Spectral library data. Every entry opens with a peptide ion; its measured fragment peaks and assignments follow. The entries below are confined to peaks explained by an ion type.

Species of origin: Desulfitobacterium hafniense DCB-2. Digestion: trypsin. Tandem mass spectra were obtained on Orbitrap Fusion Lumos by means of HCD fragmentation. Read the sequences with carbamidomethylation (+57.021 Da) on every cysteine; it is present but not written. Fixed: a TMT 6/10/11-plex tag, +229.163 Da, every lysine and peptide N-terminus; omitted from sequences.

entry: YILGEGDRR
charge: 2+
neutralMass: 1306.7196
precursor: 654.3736
x: [112.088, 136.077, 157.110, 158.094, 175.121, 187.073, 230.172, 313.213, 314.196, 329.160, 331.223, 365.243, 393.238, 478.328, 485.261, 486.246, 506.323, 567.317, 591.413, 619.408, 645.369, 645.861, 671.329, 672.312, 676.429, 777.477, 784.415, 785.404, 805.473, 862.495, 898.485, 977.523]
relInt: [9, 3, 6, 11, 100, 3, 93, 9, 13, 4, 21, 22, 58, 15, 3, 3, 34, 7, 3, 19, 16, 13, 3, 4, 13, 7, 4, 3, 14, 5, 3, 29]
assignment: ["immonium R-NH3", "immonium Y", "y1-H2O", "y1-NH3", "y1", "internal GE", "tag ion", "y2-H2O", "y2-NH3", "internal GDR", "y2", "a1", "b1", "a2", "y4-H2O", "y4-NH3", "b2", "b8^2", "a3", "b3", "parent-H2O^2", "parent-NH3^2", "y6-H2O", "y6-NH3", "b4", "a5", "y7-H2O", "y7-NH3", "b5", "b6", "y8-NH3", "b7"]
Assignment confidence: 99%

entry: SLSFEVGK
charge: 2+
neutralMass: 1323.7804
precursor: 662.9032
x: [120.082, 183.115, 201.125, 207.115, 230.172, 235.110, 277.121, 289.210, 317.205, 364.154, 376.279, 402.295, 412.279, 430.291, 433.301, 489.328, 499.313, 517.323, 532.371, 643.404, 646.381, 653.898, 765.441, 775.423, 793.436, 808.484, 864.511, 874.496, 877.507, 892.505, 895.517, 949.527, 1008.602]
relInt: [8, 2, 3, 3, 100, 4, 2, 14, 40, 4, 20, 16, 3, 24, 40, 7, 4, 28, 29, 4, 6, 9, 15, 3, 59, 15, 7, 2, 2, 21, 26, 8, 13]
assignment: ["immonium F", "internal LS-H2O", "internal LS", "internal SF-CO", "tag ion", "internal SF", "internal FE", "a1", "b1", "internal SFE", "y1", "a2", "b2-H2O", "b2", "y2", "a3", "b3-H2O", "b3", "y3", "y4-H2O", "b4-H2O", "parent-H2O^2", "a5", "b5-H2O", "b5", "y5", "a6", "b6-H2O", "y6-H2O", "b6", "y6", "b7", "y7"]
Assignment confidence: 99%

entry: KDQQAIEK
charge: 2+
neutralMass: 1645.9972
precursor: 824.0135
x: [230.172, 372.155, 376.279, 479.794, 487.311, 505.323, 515.315, 559.438, 587.433, 618.407, 689.446, 702.462, 802.526, 830.521, 927.553, 928.537, 930.585, 945.565, 958.581, 1001.624, 1029.619, 1060.593, 1114.707, 1142.703, 1243.752, 1271.747]
relInt: [100, 3, 31, 7, 3, 20, 4, 11, 18, 7, 7, 52, 8, 14, 3, 7, 15, 14, 34, 12, 26, 10, 8, 14, 5, 14]
assignment: ["tag ion", "internal DQQ", "y1", "b4^2", "y2-H2O", "y2", "b5^2", "a1", "b1", "y3", "y4", "b2", "a3", "b3", "y6-H2O", "y6-NH3", "a4", "y6", "b4", "a5", "b5", "y7", "a6", "b6", "a7", "b7"]
Assignment confidence: 99%

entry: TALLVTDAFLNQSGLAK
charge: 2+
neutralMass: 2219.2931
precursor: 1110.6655
x: [230.172, 303.225, 331.221, 374.263, 376.279, 384.248, 402.259, 447.317, 487.348, 515.344, 560.400, 600.434, 617.424, 628.429, 704.457, 727.498, 815.490, 832.519, 943.575, 946.560, 1014.612, 1059.645, 1161.682, 1277.753, 1278.756, 1493.834, 1494.834]
relInt: [70, 12, 33, 19, 34, 7, 73, 33, 23, 100, 6, 8, 17, 69, 26, 27, 6, 11, 40, 17, 25, 12, 10, 12, 16, 9, 10]
assignment: ["tag ion", "a1", "b1", "a2", "y1", "b2-H2O", "b2", "y2", "a3", "b3", "y3", "a4", "y4", "b4", "y5", "b5", "y6-NH3", "y6", "b7", "y7", "b8", "y8", "b9", "y10", "y10 13C", "y12", "y12 13C"]
Assignment confidence: 99%

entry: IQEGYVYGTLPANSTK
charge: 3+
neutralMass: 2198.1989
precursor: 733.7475
x: [136.077, 141.104, 159.078, 169.099, 186.089, 193.099, 202.084, 221.094, 230.172, 235.146, 263.142, 283.143, 304.132, 315.263, 320.164, 322.143, 343.258, 370.176, 376.280, 415.239, 423.752, 443.323, 459.318, 471.318, 477.329, 546.351, 564.362, 572.366, 600.362, 629.389, 657.384, 660.394, 661.379, 678.405, 731.432, 749.443, 792.453, 820.448, 828.486, 829.473, 846.496, 891.523, 901.507, 919.517, 959.581, 1054.587, 1082.582, 1139.603, 1212.657, 1213.661, 1222.641, 1240.651]
relInt: [64, 14, 3, 11, 1, 3, 1, 6, 31, 4, 2, 7, 17, 6, 2, 4, 12, 2, 22, 3, 5, 2, 2, 14, 18, 2, 22, 5, 16, 1, 47, 3, 5, 30, 1, 20, 34, 100, 5, 8, 81, 12, 2, 75, 2, 3, 13, 12, 4, 5, 18, 8]
assignment: ["immonium Y", "internal PA-CO", "internal GT", "internal PA", "internal AN", "internal GY-CO", "internal NS", "internal GY", "tag ion", "internal YV-CO", "internal YV", "internal PAN", "internal YGT-H2O", "a1", "internal GYV", "internal YGT", "b1", "internal PANS", "y1", "y6-NH3^2", "y6^2", "a2", "y2-H2O", "b2", "y2", "y3-H2O", "y3", "a3", "b3", "a4", "b4", "y4-H2O", "y4-NH3", "y4", "y5-H2O", "y5", "a5", "b5", "y6-H2O", "y6-NH3", "y6", "a6", "b6-H2O", "b6", "y7", "a7", "b7", "b8", "a9", "a9 13C", "b9-H2O", "b9"]
Assignment confidence: 99%

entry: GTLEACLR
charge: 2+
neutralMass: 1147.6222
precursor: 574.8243
x: [102.056, 112.088, 133.044, 158.094, 175.121, 230.172, 259.199, 271.179, 287.194, 288.206, 343.110, 360.247, 361.121, 388.243, 431.211, 448.237, 473.334, 501.328, 502.248, 519.275, 565.820, 602.376, 630.371, 648.320, 673.413, 701.409, 761.402, 833.445, 861.440]
relInt: [4, 4, 19, 14, 44, 100, 5, 8, 8, 6, 3, 5, 3, 18, 5, 3, 6, 24, 3, 21, 2, 10, 48, 4, 6, 29, 5, 17, 16]
assignment: ["immonium E", "immonium R-NH3", "immonium C(cam)", "y1-NH3", "y1", "tag ion", "a1", "y2-NH3", "b1", "y2", "internal EAC-H2O", "a2", "internal EAC", "b2", "y3-NH3", "y3", "a3", "b3", "y4-NH3", "y4", "parent-H2O^2", "a4", "b4", "y5", "a5", "b5", "y6", "a6", "b6"]
Assignment confidence: 99%